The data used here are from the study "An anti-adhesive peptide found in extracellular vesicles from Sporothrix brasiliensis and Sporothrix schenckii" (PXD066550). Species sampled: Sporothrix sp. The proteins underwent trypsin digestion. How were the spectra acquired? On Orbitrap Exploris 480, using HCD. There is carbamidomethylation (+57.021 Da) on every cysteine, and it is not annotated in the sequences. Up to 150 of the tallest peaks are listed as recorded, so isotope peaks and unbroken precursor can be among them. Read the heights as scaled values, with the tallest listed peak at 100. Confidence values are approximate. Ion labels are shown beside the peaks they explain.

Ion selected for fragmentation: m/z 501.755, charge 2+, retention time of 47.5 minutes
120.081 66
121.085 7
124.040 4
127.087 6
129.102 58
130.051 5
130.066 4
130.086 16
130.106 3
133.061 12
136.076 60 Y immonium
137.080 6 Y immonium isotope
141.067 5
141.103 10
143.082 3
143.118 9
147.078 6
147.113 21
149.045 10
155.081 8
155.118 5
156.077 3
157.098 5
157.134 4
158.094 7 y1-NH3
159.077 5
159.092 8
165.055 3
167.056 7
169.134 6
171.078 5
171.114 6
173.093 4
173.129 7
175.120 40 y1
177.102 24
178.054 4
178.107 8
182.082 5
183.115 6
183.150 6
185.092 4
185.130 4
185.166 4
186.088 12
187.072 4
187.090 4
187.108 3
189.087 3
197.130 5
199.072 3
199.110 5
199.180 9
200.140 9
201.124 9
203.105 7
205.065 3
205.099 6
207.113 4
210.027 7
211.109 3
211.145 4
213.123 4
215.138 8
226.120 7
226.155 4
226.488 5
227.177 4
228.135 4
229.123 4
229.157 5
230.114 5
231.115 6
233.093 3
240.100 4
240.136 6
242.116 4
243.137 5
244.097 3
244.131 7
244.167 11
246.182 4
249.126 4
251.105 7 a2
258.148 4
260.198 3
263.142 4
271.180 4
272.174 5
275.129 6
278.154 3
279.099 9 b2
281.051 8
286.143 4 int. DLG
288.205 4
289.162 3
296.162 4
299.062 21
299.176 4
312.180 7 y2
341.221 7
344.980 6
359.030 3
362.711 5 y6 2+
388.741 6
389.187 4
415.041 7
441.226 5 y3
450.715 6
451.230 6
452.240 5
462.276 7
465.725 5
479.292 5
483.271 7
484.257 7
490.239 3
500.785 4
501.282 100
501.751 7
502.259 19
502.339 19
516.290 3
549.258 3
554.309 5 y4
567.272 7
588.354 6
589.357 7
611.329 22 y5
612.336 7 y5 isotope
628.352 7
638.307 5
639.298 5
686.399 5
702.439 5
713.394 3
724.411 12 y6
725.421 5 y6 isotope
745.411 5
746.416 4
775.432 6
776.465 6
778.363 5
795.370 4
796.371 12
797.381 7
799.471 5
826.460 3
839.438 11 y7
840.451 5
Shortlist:
* YDLGLEHR [0.99]
PTMs: none | Formula: C44H67N13O14 | Calculated mass: 1001.4930 Da | Bond coverage: 7 of 7 | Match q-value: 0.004 | Precursor neutral mass: 1001.495 Da | Termini: one end was not made by the enzyme | Residues the ladder does not order: none